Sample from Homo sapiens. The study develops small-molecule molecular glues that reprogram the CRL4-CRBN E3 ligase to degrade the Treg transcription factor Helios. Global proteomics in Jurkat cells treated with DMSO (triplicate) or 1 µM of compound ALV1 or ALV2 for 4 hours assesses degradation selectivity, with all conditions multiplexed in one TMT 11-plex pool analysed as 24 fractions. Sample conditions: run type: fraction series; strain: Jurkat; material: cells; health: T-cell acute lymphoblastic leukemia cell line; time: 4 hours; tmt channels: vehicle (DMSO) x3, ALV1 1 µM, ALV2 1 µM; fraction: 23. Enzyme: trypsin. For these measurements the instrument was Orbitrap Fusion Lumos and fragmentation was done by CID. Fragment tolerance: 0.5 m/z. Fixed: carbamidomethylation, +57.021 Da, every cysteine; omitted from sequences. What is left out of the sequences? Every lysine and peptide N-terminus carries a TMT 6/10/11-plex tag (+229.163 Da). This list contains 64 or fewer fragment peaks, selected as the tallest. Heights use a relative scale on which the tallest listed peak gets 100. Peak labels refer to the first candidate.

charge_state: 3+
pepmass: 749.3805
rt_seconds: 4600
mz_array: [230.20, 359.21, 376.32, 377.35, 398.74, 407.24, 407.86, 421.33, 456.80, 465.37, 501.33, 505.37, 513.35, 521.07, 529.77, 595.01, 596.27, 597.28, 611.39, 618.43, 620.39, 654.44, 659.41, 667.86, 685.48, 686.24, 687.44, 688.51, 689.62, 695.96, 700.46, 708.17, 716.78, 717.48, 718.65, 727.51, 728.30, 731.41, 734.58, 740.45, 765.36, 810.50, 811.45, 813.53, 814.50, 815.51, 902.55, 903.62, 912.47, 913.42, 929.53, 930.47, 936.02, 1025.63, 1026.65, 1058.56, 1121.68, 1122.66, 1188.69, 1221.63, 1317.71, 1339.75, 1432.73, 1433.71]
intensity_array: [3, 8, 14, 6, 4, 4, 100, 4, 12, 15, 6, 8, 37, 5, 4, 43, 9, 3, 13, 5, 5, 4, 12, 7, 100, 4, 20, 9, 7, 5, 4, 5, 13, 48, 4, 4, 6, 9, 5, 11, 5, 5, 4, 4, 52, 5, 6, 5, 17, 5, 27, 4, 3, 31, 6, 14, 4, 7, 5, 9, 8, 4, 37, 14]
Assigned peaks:
y1 +K: 376.32
y2 +Q(+0.98): 505.37
y3 +D: 620.39
y4 +P: 717.48
y5 +P: 814.50
y5++: 407.86
y6 +D: 929.53
y6++: 465.37
y7 +E: 1058.56
y7++: 529.77
y8 +Y: 1221.63
y8++: 611.39
y9++ +L: 667.86
b3 +EAA: 501.33
b5 +GE: 687.44
b8 +GPA: 912.47
b8++: 456.80
b9 +L: 1025.63
b9++: 513.35
b10 +Y: 1188.69
b10++: 595.01
b11 +E: 1317.71
b12 +D: 1432.73
b12++: 716.78
b13++ +P: 765.36
y4-NH3: 700.46
b5 isotope: 688.51
y4 isotope: 718.65
y5 isotope: 815.51
b8 isotope: 913.42
y6 isotope: 930.47
b9 isotope: 1026.65
b12 isotope: 1433.71
Putative peptide: EAAGEGPALYEDPPDQ(+0.98)K, 0.99
Chemical formula: C93[13C]8H154N20[15N]2O35 | Calculated mass: 2245.1156 Da | Matched intensity: 69% | Backbone bonds with an ion: 11 of 16 | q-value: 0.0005 | From protein: DNA repair nuclease/redox regulator APEX1 (APEX1, P27695) | Position in protein: 36-52 | Species: Homo sapiens | Stretches of unproven order: E1-A3, G4-E5, G6-A8